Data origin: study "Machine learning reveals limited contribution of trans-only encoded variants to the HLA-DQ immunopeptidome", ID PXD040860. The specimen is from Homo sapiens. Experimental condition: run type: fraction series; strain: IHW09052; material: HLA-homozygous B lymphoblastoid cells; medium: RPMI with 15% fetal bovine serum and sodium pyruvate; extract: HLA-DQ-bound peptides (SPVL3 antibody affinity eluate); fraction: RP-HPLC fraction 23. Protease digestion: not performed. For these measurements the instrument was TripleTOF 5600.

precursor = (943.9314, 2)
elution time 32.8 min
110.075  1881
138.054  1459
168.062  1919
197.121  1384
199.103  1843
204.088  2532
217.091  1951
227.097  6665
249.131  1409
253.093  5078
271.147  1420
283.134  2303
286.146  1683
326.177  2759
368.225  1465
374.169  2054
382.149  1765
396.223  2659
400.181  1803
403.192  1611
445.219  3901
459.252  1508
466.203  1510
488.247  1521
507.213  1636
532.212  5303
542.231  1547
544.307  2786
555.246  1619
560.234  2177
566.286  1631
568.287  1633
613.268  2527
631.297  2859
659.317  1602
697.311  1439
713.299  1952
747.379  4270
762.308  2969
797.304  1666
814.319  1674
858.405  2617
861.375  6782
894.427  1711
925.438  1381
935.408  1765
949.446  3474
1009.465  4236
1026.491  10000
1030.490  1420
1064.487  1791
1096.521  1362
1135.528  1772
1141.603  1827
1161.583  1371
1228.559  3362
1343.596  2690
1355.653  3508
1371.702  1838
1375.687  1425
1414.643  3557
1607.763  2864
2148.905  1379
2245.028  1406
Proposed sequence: VPEFADSDPANIVHDFN
Confidence: firm
PTMs: none
Elemental formula: C84H119N21O29
Monoisotopic mass: 1885.8483 Da
Share of listed intensity explained: 39%
Bond coverage: 9 of 16
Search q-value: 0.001
Source protein: Integral membrane protein 2B (ITM2B, Q9Y287)
Organism: Homo sapiens
What each peak is: b3 at 326.177, internal-PANI at 396.223, y4 at 532.212, internal-PEFAD at 560.234, y5-H2O at 613.268, y5 at 631.297, b6 at 659.317, y7 at 858.405, b8 at 861.375, parent-NH3²⁺ at 935.408, y9-NH3 at 1009.465, y9 at 1026.491, y11 at 1228.559, y12 at 1343.596, b13 at 1355.653, y13 at 1414.643, b15 at 1607.763